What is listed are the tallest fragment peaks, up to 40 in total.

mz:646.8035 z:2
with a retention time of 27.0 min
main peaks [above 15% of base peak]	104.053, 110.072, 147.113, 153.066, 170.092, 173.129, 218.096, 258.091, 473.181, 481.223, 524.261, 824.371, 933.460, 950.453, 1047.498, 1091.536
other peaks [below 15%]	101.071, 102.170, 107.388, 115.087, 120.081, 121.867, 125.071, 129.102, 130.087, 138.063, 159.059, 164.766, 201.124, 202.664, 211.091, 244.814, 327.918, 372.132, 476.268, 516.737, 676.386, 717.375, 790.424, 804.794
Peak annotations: 104.053 -> immonium M, 129.102 -> y1-H2O, 130.087 -> y1-NH3, 147.113 -> y1, 218.096 -> a2, 372.132 -> internal-PC(cam)N, 473.181 -> internal-PC(cam)NT, 476.268 -> y4, 524.261 -> y9++, 676.386 -> y6, 790.424 -> y7, 950.453 -> y8, 1047.498 -> y9
Top candidate: NMPC(cam)NTVETVK - 0.99
PTMs: carbamidomethylation on C4
Formula: C52H89N15O19S2
Monoisotopic mass: 1291.5901 Da
Mass error: +1.8 ppm
Backbone bonds with an ion: 6 of 10
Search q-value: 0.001
Protein match: TatD family hydrolase (TPE_0558, S6A817)
Neutral mass: 1291.592 Da
Residues the ladder does not order: N1-M2, T6-V7, E8-V10

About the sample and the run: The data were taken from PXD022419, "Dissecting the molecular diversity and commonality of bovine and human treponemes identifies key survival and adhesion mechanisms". Sample conditions: organism: Treponema pedis; material: cell pellet. For digestion, trypsin was used. The experiment used Q Exactive as its mass spectrometer.